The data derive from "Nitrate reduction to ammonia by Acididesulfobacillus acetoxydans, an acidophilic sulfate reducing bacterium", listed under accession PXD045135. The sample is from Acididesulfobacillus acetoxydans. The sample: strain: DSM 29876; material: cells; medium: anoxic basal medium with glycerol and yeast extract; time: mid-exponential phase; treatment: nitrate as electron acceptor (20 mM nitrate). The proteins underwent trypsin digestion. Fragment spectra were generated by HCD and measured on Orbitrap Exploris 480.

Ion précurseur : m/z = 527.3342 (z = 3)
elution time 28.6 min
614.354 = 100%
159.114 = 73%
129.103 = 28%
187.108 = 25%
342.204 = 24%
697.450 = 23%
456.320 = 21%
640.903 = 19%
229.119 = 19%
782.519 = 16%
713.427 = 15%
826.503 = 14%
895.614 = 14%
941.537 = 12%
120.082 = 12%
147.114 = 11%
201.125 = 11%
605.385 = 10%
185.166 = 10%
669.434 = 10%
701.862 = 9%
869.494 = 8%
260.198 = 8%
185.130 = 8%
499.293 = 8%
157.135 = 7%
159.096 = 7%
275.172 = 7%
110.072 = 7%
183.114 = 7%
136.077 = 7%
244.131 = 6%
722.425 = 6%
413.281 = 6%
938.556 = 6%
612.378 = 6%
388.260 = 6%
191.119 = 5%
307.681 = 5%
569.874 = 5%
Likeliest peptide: SVLAADKIINVPVLK
Reliability: secure, 99%
PTMs: none
Monoisotopic mass: 1578.9709 Da
Precursor mass error: +6.3 ppm
Share of listed intensity explained: 44%
Bond coverage: 10 of 14
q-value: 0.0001
Taxon: Acididesulfobacillus acetoxydans
Neutral mass: 1578.981 Da
Peak assignments: 129.103 (y1-H2O) | 147.114 (y1) | 159.114 (a2) | 187.108 (b2) | 260.198 (y2) | 456.320 (y4) | 569.874 (y10²⁺) | 605.385 (y11²⁺) | 640.903 (y12²⁺) | 669.434 (y6) | 697.450 (y13²⁺) | 782.519 (y7) | 895.614 (y8)
Likely co-fragmented peptide: LDLVPELAGK/2 at m/z 527.81, with 229.119 (b2) | 275.172 (y3) | 342.204 (b3) | 388.260 (y4) | 614.354 (y6) | 713.427 (y7) | 941.537 (y9)